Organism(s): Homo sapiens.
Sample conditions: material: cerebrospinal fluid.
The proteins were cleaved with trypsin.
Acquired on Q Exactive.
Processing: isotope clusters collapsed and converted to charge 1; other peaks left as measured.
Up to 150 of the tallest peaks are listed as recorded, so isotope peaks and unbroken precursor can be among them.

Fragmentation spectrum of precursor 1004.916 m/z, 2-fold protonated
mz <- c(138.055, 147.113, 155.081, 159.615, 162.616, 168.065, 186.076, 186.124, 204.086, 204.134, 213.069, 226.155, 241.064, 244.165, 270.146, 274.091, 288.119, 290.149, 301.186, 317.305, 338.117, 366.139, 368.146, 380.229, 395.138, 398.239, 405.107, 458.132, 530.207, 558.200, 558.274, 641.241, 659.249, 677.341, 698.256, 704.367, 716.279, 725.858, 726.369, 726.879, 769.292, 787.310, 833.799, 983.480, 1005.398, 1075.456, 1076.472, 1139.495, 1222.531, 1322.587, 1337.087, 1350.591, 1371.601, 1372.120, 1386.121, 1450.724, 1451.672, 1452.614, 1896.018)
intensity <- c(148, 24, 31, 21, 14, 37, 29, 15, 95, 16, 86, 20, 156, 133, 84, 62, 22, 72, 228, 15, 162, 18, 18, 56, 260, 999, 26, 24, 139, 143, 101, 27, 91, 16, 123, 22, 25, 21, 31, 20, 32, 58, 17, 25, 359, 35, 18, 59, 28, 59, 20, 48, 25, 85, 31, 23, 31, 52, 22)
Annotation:
147.113 y1 +K
204.134 y2 +G
301.186 y3 +P
398.239 y4 +P
558.274 y5 +C(cam)
1075.456 y9
1222.531 y10 +F
1350.591 y12 +GA
241.064 b2 +C(pyrocam)P
338.117 b3 +P
395.138 b4 +G
558.200 b5 +Y
659.249 b6 +T
716.279 b7 +G
787.310 b8 +A
186.124 y2-H2O
380.229 y4-H2O
641.241 b6-H2O
698.256 b7-H2O
769.292 b8-H2O
213.069 a2
530.207 a5
155.081 int PG
405.107 int C(cam)ED
Top hit: C(pyrocam)PPGYTGAFC(cam)EDLC(cam)PPGK
Posterior probability: 75%
Alternative assignments: none
Precursor neutral mass: 2007.817 Da